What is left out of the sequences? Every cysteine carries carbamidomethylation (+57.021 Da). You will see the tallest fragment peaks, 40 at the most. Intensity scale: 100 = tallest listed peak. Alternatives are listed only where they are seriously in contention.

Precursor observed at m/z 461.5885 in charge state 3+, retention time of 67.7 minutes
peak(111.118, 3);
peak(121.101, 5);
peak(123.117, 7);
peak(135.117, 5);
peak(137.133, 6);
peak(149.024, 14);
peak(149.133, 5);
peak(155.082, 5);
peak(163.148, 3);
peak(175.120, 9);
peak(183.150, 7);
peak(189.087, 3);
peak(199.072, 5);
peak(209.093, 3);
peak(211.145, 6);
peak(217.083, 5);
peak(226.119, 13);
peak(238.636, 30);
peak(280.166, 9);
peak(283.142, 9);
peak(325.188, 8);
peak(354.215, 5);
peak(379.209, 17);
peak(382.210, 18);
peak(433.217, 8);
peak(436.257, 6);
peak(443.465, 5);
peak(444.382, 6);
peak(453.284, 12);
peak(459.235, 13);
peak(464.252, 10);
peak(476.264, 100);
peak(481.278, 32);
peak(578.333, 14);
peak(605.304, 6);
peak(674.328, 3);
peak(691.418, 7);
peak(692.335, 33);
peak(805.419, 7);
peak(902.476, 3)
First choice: VGPQVPLSEPGFR, 0.99
PTMs: none
Elemental formula: C63H99N17O18
Calculated monoisotopic mass: 1381.7354 Da
Precursor mass error: +6.0 ppm
Matched intensity: 82%
Bond coverage: 8 of 12
Source protein: Epidermal growth factor receptor kinase substrate 8-like protein 2 (EPS8L2, Q9H6S3)
Residues: 224-236
Observed mass: 1381.744 Da
Peak identities:
peak(111.118, 3) none;
peak(121.101, 5) none;
peak(123.117, 7) none;
peak(135.117, 5) none;
peak(137.133, 6) none;
peak(149.024, 14) none;
peak(149.133, 5) none;
peak(155.082, 5) internal GP;
peak(163.148, 3) none;
peak(175.120, 9) y1+;
peak(183.150, 7) internal PL-CO;
peak(189.087, 3) internal SE-CO;
peak(199.072, 5) internal SE-H2O;
peak(209.093, 3) none;
peak(211.145, 6) internal PL;
peak(217.083, 5) internal SE;
peak(226.119, 13) internal PQ;
peak(238.636, 30) y4++;
peak(280.166, 9) none;
peak(283.142, 9) internal GPQ;
peak(325.188, 8) internal PQV;
peak(354.215, 5) a4+;
peak(379.209, 17) y3+;
peak(382.210, 18) b4+;
peak(433.217, 8) none;
peak(436.257, 6) none;
peak(443.465, 5) none;
peak(444.382, 6) none;
peak(453.284, 12) a5+;
peak(459.235, 13) y4-NH3+;
peak(464.252, 10) b5-NH3+;
peak(476.264, 100) y4+;
peak(481.278, 32) b5+;
peak(578.333, 14) b6+;
peak(605.304, 6) y5+;
peak(674.328, 3) y6-H2O+;
peak(691.418, 7) b7+;
peak(692.335, 33) y6+;
peak(805.419, 7) y7+;
peak(902.476, 3) y8+

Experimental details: Sample from Homo sapiens. Peptides were produced with trypsin as the protease. For these spectra the fragmentation method was HCD.